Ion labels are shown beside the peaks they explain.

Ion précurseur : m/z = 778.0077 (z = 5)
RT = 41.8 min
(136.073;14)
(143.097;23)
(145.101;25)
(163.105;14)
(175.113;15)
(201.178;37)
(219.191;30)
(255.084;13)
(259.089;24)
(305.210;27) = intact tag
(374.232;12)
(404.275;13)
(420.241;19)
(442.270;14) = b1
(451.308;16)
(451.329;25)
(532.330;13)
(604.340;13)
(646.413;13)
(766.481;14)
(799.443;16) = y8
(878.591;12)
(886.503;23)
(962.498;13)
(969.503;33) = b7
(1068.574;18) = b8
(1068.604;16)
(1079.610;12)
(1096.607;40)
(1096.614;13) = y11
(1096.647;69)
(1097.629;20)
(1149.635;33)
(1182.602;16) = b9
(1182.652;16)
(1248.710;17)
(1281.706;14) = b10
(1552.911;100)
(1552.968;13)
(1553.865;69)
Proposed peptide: (itraq8)-HAGDLGNVNVGDDGTVSFSISDSQIPLSGPNSIVGR, 0.60

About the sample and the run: The analysed material came from Arachis hypogaea. Sample details: run type: fraction series; material: shell; extract: high-pH reversed-phase peptide fraction; itraq channels: mixed treatment conditions. enzyme=trypsin. Spectra from TripleTOF 5600.